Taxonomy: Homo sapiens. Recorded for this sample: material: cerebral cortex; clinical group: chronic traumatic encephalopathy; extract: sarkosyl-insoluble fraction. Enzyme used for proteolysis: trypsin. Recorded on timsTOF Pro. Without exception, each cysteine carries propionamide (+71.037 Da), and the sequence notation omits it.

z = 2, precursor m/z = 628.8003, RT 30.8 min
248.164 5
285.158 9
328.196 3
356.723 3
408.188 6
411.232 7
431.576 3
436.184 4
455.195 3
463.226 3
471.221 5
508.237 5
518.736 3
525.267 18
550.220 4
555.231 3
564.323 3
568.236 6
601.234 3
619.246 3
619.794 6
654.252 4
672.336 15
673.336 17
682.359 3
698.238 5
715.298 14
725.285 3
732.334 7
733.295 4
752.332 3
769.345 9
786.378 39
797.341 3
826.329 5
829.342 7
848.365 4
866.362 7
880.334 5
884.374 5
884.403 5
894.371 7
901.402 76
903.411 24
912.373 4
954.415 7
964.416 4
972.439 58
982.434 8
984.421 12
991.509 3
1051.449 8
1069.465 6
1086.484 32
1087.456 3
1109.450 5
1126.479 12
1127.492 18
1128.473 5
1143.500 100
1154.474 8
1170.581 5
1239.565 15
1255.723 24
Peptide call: LGNADNFNYTK (almost certain, 99%)
Modified residues: none
Molecular formula: C55H81N15O19
Calculated monoisotopic mass: 1255.5833 Da
Precursor mass error: +2.2 ppm
Explained intensity: 63%
Bonds covered: 9 of 10
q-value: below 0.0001
From protein: Unconventional myosin-Va (MYO5A, Q9Y4I1)
Protein positions: 279-289
Species: Homo sapiens
Precursor neutral mass: 1255.586 Da
Order not fixed by the main ion series: T10-K11
Assignments: 248.164 y2; 411.232 y3; 525.267 y4; 672.336 y5; 786.378 y6; 901.402 y7; 972.439 y8; 1086.484 y9; 1143.500 y10; 285.158 b3; 471.221 b5; 732.334 b7; 508.237 y4-NH3; 769.345 y6-NH3; 884.374 y7-NH3; 954.415 y8-H2O; 1069.465 y9-NH3; 1126.479 y10-NH3; 568.236 b6-NH3; 715.298 b7-NH3; 829.342 b8-NH3; 619.794 parent-H2O++